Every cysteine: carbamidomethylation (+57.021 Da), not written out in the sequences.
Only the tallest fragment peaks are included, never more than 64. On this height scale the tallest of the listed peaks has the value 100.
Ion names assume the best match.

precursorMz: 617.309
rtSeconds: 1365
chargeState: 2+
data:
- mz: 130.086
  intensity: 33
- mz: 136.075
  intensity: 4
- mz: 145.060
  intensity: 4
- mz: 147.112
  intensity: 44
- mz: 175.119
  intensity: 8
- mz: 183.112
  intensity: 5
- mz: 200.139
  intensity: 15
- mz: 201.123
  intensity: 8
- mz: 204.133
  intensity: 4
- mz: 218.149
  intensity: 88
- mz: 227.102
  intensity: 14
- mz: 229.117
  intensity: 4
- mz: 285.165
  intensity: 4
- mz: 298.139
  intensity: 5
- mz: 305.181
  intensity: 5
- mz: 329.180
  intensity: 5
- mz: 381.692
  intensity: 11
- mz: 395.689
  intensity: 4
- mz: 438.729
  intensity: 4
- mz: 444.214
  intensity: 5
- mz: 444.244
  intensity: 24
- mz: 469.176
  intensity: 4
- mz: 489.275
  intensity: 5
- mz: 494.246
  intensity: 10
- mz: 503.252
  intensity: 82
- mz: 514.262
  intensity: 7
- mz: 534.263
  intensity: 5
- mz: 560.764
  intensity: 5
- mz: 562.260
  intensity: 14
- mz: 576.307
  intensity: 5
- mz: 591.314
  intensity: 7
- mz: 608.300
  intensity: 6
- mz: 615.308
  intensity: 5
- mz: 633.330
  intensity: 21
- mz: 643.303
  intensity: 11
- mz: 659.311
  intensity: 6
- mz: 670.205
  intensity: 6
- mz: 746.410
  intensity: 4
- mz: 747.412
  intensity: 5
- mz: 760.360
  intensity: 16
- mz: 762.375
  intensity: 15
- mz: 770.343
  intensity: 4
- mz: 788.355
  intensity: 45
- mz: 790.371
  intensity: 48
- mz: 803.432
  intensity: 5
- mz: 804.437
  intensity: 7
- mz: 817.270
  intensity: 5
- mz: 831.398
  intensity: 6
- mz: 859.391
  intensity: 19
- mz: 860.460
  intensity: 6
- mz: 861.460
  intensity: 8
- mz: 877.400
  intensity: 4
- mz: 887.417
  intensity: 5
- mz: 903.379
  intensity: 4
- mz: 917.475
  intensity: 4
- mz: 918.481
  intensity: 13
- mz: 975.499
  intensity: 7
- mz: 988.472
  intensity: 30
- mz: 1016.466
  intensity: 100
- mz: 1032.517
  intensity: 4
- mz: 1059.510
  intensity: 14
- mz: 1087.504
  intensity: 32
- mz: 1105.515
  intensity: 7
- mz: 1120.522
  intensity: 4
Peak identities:
1016.466,b8
218.149,y2
503.252,y8 2+
790.371,b6
147.112,y1
130.086,y1-NH3
1087.504,b9
988.472,y8-NH3
444.244,y4
200.139,y2-H2O
762.375,a6
1059.510,a9
562.260,EREF internal
227.102,PE internal
643.303,b5
494.246,y8-H2O 2+
201.123,a2
591.314,y5
514.262,b4
608.300,prec-H2O 2+
298.139,PEA internal
615.308,a5
560.764,y9 2+
444.214,b7 2+
887.417,b7
329.180,y3-H2O
438.729,y7 2+
229.117,b2
1120.522,y9
395.689,b6 2+
Suggested sequence: LDEREFPEAK
Match confidence: 0.99
Modifications: none
Formula: C54H84N14O19
Theoretical neutral mass: 1232.6037 Da
Intensity explained: 71%
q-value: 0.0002
Protein match: Glutamate receptor 3 (Gria3, Q9Z2W9)
Protein positions: 284-293
Protein's organism: Mus musculus
Neutral mass: 1232.603 Da
Stretches of unproven order: none

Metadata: This sample is of Mus musculus origin. Sample conditions: genotype: PSD95-GFP knock-in, Cre in CaMKII excitatory neurons; neuron type: excitatory; extract: GFP nanobody pull-down of PSD95 complexes. The peptides come from proteins digested with trypsin. Data were collected with HCD fragmentation on LTQ.